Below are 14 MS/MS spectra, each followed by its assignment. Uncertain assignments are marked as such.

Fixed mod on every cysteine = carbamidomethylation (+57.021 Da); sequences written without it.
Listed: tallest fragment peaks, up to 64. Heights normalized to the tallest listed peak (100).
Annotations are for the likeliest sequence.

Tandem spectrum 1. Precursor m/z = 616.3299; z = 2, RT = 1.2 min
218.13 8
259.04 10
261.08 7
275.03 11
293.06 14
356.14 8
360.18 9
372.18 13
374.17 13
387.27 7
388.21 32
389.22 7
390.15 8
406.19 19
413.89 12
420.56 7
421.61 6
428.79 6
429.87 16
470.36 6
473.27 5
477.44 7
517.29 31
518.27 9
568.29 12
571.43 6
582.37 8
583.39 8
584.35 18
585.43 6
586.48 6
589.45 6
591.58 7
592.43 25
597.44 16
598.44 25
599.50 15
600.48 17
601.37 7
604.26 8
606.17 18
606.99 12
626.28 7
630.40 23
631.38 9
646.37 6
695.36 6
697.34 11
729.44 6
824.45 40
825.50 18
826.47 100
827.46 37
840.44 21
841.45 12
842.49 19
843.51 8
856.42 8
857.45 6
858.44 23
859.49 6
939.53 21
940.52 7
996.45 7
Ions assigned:
218.13	y2
259.04	y5^2
275.03	b2-18
293.06	b2
388.21	y4
389.22	y4 iso1
406.19	b3
413.89	y8^2
470.36	y9^2
517.29	y5
518.27	y5 iso1
584.35	b5-18
585.43	b5-18 iso1
630.40	y6
631.38	y6 iso1
697.34	b6-18
729.44	y7
826.47	y8
827.46	y8 iso1
939.53	y9
940.52	y9 iso1
996.45	b9-18
Potential peptides: {"EM[Dioxidation]LPVLEAVAK": "90%"}
Calculated monoisotopic mass: 1230.6530 Da
Neutral mass: 1230.645 Da

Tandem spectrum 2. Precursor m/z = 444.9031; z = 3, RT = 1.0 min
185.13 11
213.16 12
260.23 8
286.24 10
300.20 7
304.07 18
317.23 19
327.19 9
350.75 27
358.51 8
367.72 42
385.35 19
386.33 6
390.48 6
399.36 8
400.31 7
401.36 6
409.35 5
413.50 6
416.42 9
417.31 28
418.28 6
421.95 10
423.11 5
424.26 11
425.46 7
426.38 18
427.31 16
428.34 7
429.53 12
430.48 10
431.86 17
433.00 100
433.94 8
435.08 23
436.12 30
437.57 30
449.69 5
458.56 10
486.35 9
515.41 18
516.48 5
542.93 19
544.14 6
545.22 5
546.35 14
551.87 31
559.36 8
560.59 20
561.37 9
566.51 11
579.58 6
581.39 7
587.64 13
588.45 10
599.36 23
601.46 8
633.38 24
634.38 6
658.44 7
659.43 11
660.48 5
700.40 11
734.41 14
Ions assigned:
213.16	b2
300.20	b6^2
304.07	y2
317.23	y5^2
350.75	b7^2
367.72	y6^2
385.35	b8-18^2
399.36	b4 or y3-18
417.31	y3
418.28	y3 iso1
424.26	y7^2
486.35	b5
515.41	b10^2
546.35	y4
551.87	y10-18^2
581.39	b6-18
599.36	b6
633.38	y5
634.38	y5 iso1
700.40	b7
734.41	y6
Potential peptides: {"LVADSITSQ[Deamidated]LER": "95%"}
Calculated monoisotopic mass: 1331.6933 Da
Neutral mass: 1331.687 Da

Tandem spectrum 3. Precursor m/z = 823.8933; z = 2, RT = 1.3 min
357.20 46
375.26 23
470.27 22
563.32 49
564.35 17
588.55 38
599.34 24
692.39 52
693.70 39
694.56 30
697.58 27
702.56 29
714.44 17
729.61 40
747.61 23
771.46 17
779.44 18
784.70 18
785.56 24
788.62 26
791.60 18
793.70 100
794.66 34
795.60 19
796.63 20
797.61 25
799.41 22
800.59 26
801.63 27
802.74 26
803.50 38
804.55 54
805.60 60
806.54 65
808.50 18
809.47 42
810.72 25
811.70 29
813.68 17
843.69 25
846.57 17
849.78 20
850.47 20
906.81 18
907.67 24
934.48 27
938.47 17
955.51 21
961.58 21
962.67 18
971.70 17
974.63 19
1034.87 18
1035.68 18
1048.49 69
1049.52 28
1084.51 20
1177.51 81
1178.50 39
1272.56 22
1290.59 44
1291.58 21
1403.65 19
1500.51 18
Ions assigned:
357.20	b3
375.26	y3
470.27	b4
563.32	y5
564.35	y5 iso1
599.34	b5
692.39	y6
702.56	y12^2
808.50	b7-18
809.47	b7-17
934.48	y8
938.47	b8-17
955.51	b8
1048.49	y9
1049.52	y9 iso1
1084.51	b9
1177.51	y10
1178.50	y10 iso1
1272.56	b11
1290.59	y11
1291.58	y11 iso1
1403.65	y12
Potential peptides: {"DQLLENLQ[Deamidated]EGMEVK": "55%", "DQLLEN[Deamidated]LQEGMEVK": "40%"}
The peaks do not settle the modification site.
Neutral mass: 1645.772 Da

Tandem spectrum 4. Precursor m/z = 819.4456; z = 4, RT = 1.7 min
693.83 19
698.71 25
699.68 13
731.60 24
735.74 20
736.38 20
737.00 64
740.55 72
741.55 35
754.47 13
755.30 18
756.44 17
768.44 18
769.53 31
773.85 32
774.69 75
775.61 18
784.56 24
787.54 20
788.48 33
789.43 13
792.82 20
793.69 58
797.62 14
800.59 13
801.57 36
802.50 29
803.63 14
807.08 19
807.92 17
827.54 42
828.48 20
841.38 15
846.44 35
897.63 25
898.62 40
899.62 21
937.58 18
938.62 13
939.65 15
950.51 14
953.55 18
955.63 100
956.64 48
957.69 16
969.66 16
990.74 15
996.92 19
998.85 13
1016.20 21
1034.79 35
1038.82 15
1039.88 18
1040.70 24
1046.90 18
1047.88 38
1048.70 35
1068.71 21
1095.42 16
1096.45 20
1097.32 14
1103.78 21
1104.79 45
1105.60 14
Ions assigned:
736.38	b7
740.55	y6
741.55	y6 iso1
827.54	y7
828.48	y7 iso1
898.62	y8
899.62	y8 iso1
955.63	y9
956.64	y9 iso1
1047.88	b20^2
1068.71	y10
Potential peptides: {"LIAQNPVSYN[Deamidated]FHVPLADGGVLLGASPELLLR": "30%", "LIAQN[Deamidated]PVSYNFHVPLADGGVLLGASPELLLR": "20%", "LIAQNPVSYNFHVPLADGGVLLGASPELLLR selected as M+1": "15%", "LIAQ[Deamidated]NPVSYNFHVPLADGGVLLGASPELLLR": "15%"}
Neutral mass: 3273.753 Da

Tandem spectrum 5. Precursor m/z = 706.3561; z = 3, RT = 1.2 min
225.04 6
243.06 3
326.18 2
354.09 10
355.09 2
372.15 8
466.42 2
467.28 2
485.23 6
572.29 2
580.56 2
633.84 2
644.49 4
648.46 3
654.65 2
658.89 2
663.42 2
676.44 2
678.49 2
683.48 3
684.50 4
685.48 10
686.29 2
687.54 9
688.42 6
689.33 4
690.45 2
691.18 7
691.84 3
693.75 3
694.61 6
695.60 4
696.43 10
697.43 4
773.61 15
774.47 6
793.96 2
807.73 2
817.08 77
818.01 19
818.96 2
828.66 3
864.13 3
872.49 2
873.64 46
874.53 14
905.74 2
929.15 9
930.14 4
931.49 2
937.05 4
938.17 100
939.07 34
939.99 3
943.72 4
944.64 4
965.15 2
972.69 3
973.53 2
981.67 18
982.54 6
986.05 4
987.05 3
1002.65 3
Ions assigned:
243.06	b2
354.09	b3-18
355.09	b3-18 iso1
372.15	b3
485.23	b4
572.29	b5
580.56	y10^2
773.61	y13^2
817.08	y14^2
873.64	y15^2
929.15	y16-18^2
938.17	y16^2
981.67	y17^2
986.05	b17^2
Potential peptides: {"[Acetyl]-ISELSEEQIDTLRDEVAK": "85%"}
Calculated monoisotopic mass: 2116.0536 Da
Neutral mass: 2116.046 Da

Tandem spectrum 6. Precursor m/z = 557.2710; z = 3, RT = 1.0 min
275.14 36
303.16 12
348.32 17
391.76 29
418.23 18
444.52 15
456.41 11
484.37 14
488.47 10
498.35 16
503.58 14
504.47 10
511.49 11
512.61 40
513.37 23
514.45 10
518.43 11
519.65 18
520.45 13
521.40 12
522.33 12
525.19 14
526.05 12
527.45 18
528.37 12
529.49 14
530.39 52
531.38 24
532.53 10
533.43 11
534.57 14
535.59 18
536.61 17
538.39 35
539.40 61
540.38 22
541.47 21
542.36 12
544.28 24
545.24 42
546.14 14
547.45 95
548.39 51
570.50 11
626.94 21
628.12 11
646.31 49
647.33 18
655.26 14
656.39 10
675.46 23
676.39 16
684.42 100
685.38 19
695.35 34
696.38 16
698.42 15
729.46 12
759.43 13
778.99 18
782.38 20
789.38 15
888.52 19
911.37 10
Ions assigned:
275.14	y2
303.16	b2
391.76	y7^2
418.23	b3
456.41	y8^2
488.47	b8^2
512.61	y9^2
570.50	y10^2
626.94	y11^2
646.31	b5
647.33	b5 iso1
684.42	y12^2
695.35	y6
696.38	y6 iso1
698.42	b12^2
759.43	b6
782.38	y7
888.52	b7
911.37	y8
Potential peptides: {"[Delta:H(2)C(2)]-LYDLDIESPGHEQK": "70%"}
Neutral mass: 1668.791 Da

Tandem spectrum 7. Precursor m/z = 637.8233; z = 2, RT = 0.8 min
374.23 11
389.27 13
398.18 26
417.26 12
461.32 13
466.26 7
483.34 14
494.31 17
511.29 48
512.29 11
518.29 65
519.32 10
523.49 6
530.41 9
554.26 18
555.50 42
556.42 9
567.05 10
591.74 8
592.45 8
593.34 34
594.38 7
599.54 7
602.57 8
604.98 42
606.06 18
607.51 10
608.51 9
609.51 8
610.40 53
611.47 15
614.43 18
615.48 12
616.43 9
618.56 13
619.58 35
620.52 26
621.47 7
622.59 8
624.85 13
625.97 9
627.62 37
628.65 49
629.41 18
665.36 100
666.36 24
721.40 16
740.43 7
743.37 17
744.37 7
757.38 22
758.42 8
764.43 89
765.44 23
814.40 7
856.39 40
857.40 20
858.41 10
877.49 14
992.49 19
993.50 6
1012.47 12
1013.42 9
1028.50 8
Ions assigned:
374.23	y3
398.18	b4
461.32	y4
483.34	a5
494.31	b5-17
511.29	b5
512.29	b5 iso1
518.29	y5
519.32	y5 iso1
523.49	y10-18^2
593.34	b6-17
594.38	b6-17 iso1
610.40	b6
611.47	b6 iso1
628.65	prec-18^2
665.36	y6
666.36	y6 iso1
740.43	b7-17
757.38	b7
758.42	b7 iso1
764.43	y7
765.44	y7 iso1
814.40	b8
877.49	y8
992.49	y9
993.50	y9 iso1
Potential peptides: {"[Delta:H(2)C(2)]-QGADIVFGSAQR": "85%"}
Calculated monoisotopic mass: 1273.6415 Da
Neutral mass: 1273.632 Da

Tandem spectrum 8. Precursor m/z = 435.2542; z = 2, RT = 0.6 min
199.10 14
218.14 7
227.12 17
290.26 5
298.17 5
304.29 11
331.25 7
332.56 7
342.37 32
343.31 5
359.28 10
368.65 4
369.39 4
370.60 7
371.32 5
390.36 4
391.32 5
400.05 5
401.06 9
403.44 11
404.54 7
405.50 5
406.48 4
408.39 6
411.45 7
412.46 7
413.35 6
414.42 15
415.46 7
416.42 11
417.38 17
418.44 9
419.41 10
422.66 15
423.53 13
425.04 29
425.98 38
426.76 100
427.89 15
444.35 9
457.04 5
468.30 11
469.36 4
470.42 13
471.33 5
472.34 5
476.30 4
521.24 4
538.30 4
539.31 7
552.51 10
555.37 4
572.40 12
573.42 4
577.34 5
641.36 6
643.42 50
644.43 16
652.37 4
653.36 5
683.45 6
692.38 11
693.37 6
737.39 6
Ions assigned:
199.10	a2
218.14	y2
227.12	b2
298.17	b3
331.25	y3
425.98	prec-18^2
444.35	y4
521.24	b5-18
539.31	b5
555.37	y5-17
572.40	y5
573.42	y5 iso1
643.42	y6
644.43	y6 iso1
652.37	b6
Potential peptides: {"[Delta:H(2)C(2)]-EAAQILAK": "85%"}
Calculated monoisotopic mass: 868.5018 Da
Neutral mass: 868.494 Da

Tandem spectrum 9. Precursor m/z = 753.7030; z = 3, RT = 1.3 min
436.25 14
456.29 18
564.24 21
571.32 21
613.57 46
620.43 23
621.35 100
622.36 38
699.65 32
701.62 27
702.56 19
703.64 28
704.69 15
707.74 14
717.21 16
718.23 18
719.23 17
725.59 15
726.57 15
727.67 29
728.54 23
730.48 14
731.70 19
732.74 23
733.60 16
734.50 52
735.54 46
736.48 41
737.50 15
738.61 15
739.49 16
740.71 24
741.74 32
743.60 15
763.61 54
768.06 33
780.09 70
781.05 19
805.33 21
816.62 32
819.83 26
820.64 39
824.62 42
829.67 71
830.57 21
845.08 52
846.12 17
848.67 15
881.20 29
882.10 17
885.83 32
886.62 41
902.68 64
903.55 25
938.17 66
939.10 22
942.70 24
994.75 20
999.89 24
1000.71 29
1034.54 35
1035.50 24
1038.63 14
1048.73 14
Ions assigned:
436.25	y3
456.29	b5
564.24	y4
571.32	b6 or b12^2
621.35	y5
622.36	y5 iso1
734.50	y6
763.61	b16^2
768.06	y14^2
805.33	y7
816.62	y15^2
819.83	b17^2
845.08	y16^2
848.67	b18^2
902.68	y17^2
938.17	y18^2
994.75	y19^2
Potential peptides: {"GDVLADGPSTDLGE[Methyl]LALGQNM[Oxidation]R": "65%", "GDVLADGPSTD[Methyl]LGELALGQNM[Oxidation]R": "15%"}
The peaks do not settle the modification site.
Neutral mass: 2258.087 Da

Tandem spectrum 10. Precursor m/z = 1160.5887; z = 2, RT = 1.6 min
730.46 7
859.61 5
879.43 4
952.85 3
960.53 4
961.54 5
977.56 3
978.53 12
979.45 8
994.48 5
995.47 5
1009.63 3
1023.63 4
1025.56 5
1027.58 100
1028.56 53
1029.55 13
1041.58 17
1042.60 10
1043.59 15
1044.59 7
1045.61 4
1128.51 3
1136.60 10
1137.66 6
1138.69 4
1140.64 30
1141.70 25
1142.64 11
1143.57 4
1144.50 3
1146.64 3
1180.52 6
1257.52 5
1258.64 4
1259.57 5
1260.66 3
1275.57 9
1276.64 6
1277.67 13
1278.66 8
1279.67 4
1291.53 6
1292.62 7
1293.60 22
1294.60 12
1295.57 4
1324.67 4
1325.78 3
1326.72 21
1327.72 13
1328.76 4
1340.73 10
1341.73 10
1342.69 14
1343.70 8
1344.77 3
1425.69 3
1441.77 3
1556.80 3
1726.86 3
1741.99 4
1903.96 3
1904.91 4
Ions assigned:
730.46	y6
859.61	y7
879.43	b8
960.53	b9-18
961.54	b9-17
978.53	b9
979.45	b9 iso1
1009.63	y9-18
1027.58	y9
1028.56	y9 iso1
1140.64	y10
1141.70	y10 iso1
1180.52	b10
1275.57	b11-18
1293.60	b11
1294.60	b11 iso1
1324.67	y11-18
1342.69	y11
1343.70	y11 iso1
1441.77	y12
1556.80	y13
1741.99	y15
Potential peptides: {"STQVYGQDVW[Oxidation]LPAETLDLIR": "40%"}
Neutral mass: 2319.163 Da

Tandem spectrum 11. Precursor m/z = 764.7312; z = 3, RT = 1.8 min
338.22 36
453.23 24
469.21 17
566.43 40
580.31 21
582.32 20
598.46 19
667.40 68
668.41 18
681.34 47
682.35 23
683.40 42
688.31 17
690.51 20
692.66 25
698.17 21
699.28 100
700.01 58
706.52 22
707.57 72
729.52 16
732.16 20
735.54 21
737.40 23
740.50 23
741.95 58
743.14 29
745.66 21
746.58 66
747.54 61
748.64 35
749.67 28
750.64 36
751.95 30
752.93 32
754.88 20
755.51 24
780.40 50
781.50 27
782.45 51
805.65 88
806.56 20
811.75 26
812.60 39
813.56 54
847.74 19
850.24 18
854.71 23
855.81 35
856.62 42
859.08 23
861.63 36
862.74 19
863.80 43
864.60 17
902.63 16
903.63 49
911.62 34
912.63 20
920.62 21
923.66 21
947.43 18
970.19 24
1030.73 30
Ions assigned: none
Potential peptides: not identified
Neutral mass: 2291.172 Da

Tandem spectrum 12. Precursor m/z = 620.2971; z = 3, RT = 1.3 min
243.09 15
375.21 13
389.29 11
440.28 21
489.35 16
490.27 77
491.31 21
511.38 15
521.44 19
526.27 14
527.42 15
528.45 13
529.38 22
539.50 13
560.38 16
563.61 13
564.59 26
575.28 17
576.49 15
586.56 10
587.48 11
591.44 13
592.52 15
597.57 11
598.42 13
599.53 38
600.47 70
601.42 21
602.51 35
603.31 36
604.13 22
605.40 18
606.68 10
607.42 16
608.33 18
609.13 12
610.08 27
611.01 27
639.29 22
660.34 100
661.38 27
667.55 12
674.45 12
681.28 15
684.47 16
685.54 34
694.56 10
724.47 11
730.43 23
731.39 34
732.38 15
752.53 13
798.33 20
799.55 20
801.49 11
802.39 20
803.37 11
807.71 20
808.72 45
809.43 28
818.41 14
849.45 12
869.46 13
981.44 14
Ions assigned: none
Potential peptides: no confident match
Neutral mass: 1857.869 Da

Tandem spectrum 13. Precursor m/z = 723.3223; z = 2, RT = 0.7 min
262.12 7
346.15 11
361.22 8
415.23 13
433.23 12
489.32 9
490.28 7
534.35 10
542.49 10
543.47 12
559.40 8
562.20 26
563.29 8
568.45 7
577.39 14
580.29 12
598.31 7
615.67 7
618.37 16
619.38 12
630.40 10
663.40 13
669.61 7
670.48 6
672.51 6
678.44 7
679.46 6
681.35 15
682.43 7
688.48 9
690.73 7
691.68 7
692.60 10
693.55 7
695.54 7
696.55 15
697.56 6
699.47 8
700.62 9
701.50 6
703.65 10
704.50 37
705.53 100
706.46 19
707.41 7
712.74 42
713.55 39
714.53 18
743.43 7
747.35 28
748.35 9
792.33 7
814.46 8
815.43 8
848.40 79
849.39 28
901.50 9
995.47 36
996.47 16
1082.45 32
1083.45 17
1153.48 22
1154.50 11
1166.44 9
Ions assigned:
262.12	y2
346.15	b3-18
361.22	y3
433.23	b4-18
489.32	y4
577.39	y10^2
580.29	b5-18
598.31	b5
618.37	y5
681.35	b6-18
682.43	b6-18 iso1
747.35	y6
748.35	y6 iso1
848.40	y7
849.39	y7 iso1
995.47	y8
996.47	y8 iso1
1082.45	y9
1083.45	y9 iso1
1153.48	y10
1154.50	y10 iso1
1166.44	b10-18
Potential peptides: {"EYASFTQ[Deamidated]EQVDK": "50%", "EYASFTQEQ[Deamidated]VDK": "45%"}
The peaks do not settle the modification site.
Neutral mass: 1444.630 Da

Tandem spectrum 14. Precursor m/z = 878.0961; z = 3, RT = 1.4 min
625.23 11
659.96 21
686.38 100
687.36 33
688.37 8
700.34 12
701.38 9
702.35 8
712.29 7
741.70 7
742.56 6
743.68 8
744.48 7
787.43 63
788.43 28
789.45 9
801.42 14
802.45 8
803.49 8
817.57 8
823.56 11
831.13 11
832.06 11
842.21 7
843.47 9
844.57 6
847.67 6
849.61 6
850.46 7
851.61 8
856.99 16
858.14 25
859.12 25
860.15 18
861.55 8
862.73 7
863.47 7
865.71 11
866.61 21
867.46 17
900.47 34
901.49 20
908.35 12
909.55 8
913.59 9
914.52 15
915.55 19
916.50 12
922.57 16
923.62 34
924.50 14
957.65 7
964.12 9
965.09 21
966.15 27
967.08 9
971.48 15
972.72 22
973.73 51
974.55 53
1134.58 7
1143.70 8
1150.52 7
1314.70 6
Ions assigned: none
Potential peptides: no reliable match
Neutral mass: 2631.266 Da

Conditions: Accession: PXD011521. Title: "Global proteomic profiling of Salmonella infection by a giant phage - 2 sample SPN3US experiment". The protease used was trypsin. Data acquired on LTQ Orbitrap Velos. Fragment masses are of low resolution, good to about 0.5 m/z.